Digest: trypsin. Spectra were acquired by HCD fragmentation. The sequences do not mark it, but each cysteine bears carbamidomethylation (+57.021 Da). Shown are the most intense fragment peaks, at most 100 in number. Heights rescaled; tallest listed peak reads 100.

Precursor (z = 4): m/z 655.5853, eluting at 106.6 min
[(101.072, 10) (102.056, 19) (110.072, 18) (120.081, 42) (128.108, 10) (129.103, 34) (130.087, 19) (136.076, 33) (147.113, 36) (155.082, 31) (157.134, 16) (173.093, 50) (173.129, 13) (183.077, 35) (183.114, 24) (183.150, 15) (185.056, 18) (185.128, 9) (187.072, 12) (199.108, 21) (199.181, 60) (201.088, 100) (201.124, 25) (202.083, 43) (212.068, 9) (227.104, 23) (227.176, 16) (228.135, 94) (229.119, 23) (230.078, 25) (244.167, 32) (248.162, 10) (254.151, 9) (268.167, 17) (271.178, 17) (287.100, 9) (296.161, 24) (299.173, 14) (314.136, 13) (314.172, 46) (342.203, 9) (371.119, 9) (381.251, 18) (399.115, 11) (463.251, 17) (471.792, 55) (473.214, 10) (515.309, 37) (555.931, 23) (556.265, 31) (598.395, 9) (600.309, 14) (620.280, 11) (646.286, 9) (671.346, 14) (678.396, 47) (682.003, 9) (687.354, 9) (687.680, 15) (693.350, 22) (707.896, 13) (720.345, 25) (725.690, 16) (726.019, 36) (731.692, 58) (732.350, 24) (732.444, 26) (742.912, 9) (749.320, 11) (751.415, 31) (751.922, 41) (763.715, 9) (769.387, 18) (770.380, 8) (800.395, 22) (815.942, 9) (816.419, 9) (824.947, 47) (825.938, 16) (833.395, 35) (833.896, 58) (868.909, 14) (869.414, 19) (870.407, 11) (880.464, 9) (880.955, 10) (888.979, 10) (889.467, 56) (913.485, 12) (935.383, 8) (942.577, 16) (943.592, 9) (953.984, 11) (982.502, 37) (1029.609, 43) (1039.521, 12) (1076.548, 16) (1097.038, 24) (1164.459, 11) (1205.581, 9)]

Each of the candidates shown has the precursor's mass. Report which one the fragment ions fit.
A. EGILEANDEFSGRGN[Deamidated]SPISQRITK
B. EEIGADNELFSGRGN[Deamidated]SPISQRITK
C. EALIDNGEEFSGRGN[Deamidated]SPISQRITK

C, that is, EALIDNGEEFSGRGN[Deamidated]SPISQRITK. b and y ions matched to peaks: 14 for A, 10 for B and 20 for C.

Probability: 0.99
Matched peaks: 101.072 -> immonium Q, 102.056 -> a1, 120.081 -> immonium F, 129.103 -> y1-H2O, 130.087 -> y1-NH3, 147.113 -> y1, 157.134 -> int. AL-CO, 173.093 -> a2, 173.129 -> int. IS-CO, 183.077 -> b2-H2O, 183.114 -> int. IS-H2O, 185.128 -> int. AL, 187.072 -> int. GE, 199.181 -> int. LI-CO, 201.088 -> b2, 201.124 -> int. IS, 202.083 -> int. DN-CO, 227.176 -> int. LI, 229.119 -> int. ID, 230.078 -> int. DN, 248.162 -> y2, 287.100 -> int. DNG, 296.161 -> b3-H2O, 314.172 -> b3, 342.203 -> int. LID, 471.792 -> y8 2+, 515.309 -> y9 2+, 693.350 -> y19 3+, 707.896 -> y13 2+, 731.692 -> y20 3+, 732.444 -> y6, 751.415 -> y14 2+, 751.922 -> y14 2+ isotope, 769.387 -> y21 3+, 815.942 -> y15-H2O 2+, 824.947 -> y15 2+, 880.464 -> y16-H2O 2+, 880.955 -> y16-NH3 2+, 889.467 -> y16 2+, 942.577 -> y8, 953.984 -> y17 2+, 982.502 -> y18 2+, 1029.609 -> y9, 1039.521 -> y19 2+, 1097.038 -> y20 2+